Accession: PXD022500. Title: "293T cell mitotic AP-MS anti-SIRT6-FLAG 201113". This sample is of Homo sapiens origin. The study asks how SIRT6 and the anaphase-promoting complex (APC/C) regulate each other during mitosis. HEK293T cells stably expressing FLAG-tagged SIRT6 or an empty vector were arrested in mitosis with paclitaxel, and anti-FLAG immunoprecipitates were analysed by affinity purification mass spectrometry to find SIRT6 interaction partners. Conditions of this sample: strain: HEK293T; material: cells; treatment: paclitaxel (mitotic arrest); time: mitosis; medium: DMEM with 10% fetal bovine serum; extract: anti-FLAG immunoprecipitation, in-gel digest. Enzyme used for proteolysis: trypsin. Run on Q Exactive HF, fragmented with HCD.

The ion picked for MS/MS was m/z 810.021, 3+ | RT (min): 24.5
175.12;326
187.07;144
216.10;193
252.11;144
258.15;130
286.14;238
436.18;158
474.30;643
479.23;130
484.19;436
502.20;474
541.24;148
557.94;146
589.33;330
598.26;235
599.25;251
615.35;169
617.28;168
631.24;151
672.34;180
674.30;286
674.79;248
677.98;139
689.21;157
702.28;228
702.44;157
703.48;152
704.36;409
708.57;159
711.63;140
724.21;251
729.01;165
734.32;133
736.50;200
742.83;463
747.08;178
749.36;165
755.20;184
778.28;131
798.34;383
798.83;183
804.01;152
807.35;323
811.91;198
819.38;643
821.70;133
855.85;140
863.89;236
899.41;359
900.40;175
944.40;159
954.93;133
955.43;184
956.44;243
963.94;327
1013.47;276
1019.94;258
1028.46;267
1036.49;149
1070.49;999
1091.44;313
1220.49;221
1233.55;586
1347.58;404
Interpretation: C[Pyro-carbamidomethyl]TKEEAIEHNYGGHDDDLSVR
ID confidence: favoured
Precursor neutral mass: 2427.041 Da
Fragment matches: y1 at 175.12, internal-HN at 252.11, internal-KE at 258.15, y4 at 474.30, b4-H2O at 484.19, b4 at 502.20, b9++ at 541.24, y5 at 589.33, b10++ at 598.26, y11++ at 617.28, b5 at 631.24, y12++ at 674.30, b6 at 702.28, y6 at 704.36, y13-NH3++ at 734.32, y13++ at 742.83, b7-NH3 at 798.34, y14-NH3++ at 798.83, p-H2O+++ at 804.01, y14++ at 807.35, y7 at 819.38, y15++ at 863.89, y16++ at 899.41, b8 at 944.40, y17-H2O++ at 954.93, y17-NH3++ at 955.43, y8 at 956.44, y17++ at 963.94, y9 at 1013.47, y18-NH3++ at 1019.94, y18++ at 1028.46, y10 at 1070.49, y11 at 1233.55, y12 at 1347.58